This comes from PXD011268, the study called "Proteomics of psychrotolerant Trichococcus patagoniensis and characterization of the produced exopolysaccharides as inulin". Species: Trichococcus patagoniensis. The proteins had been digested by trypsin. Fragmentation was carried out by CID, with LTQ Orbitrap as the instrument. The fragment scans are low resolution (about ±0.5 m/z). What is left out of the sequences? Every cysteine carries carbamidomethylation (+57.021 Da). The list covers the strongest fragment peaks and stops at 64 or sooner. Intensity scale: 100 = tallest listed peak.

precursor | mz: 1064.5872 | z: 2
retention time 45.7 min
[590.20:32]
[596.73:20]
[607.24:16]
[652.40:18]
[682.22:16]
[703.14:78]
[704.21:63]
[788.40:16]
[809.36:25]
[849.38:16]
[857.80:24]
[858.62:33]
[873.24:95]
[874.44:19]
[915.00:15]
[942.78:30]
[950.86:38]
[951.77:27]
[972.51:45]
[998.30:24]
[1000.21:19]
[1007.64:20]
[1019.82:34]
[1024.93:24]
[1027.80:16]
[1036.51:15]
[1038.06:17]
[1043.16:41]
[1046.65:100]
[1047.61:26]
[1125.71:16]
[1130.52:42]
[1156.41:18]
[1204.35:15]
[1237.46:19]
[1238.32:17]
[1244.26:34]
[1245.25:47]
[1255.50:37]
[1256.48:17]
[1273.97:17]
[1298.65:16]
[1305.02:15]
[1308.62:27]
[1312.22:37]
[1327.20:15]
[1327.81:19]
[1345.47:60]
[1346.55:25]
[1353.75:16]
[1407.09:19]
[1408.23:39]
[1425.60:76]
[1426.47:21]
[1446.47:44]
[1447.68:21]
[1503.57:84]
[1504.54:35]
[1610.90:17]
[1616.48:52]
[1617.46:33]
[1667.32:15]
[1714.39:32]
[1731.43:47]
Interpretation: IIGIDLGTTNSAVAVLEGGEAK (0.99)
Mods: none | Elemental formula: C92H158N24O33 | Calculated mass: 2127.1423 Da | Precursor error: +8.2 ppm | Explained intensity: 53% | Backbone bonds with an ion: 12 of 21 | Neutral mass: 2127.160 Da
Fragment ions: 590.20 (y(6)); 607.24 (b(6)-H2O); 682.22 (b(7)); 703.14 (y(7)); 873.24 (y(9)); 874.44 (y(9) isotope); 972.51 (y(10)); 998.30 (b(10)); 1043.16 (y(11)); 1130.52 (y(12)); 1156.41 (b(12)); 1237.46 (b(13)-H2O); 1238.32 (b(13)-H2O isotope); 1244.26 (y(13)); 1255.50 (b(13)); 1256.48 (b(13) isotope); 1308.62 (b(14)-H2O); 1345.47 (y(14)); 1346.55 (y(14) isotope); 1425.60 (b(15)); 1426.47 (b(15) isotope); 1446.47 (y(15)); 1503.57 (y(16)); 1504.54 (y(16) isotope); 1616.48 (y(17)); 1617.46 (y(17) isotope); 1731.43 (y(18))